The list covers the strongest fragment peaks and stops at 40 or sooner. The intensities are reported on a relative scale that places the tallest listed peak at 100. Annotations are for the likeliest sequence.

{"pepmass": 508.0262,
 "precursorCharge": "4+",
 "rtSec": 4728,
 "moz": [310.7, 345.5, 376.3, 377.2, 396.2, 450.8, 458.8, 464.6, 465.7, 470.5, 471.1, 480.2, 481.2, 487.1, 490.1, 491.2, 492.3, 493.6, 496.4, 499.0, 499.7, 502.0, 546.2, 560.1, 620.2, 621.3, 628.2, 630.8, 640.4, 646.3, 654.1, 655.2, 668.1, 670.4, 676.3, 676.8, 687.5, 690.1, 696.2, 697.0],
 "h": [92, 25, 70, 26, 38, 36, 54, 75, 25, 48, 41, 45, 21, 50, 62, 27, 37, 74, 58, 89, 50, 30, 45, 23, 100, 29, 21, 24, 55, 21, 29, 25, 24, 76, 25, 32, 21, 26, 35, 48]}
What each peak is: 376.3 -> y1 | 670.4 -> y10++ | 620.2 -> y3 or y9++ | 377.2 -> y1 13C
Best hit: [+229.1629]-SNQMTGLFSTIDEK[+229.1629]
Certainty: 60%
Also possible: anything else, probability 40%
Precursor neutral mass: 2028.076 Da

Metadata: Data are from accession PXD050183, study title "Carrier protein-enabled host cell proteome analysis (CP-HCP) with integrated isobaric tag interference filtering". The origin of the sample is Escherichia coli. The sample: strain: DH5-alpha; material: cell lysate digest; medium: LB broth. Cleaved with trypsin. Instrument: Orbitrap Fusion; fragmentation: CID. Expect fragment mass errors of up to 0.5 m/z.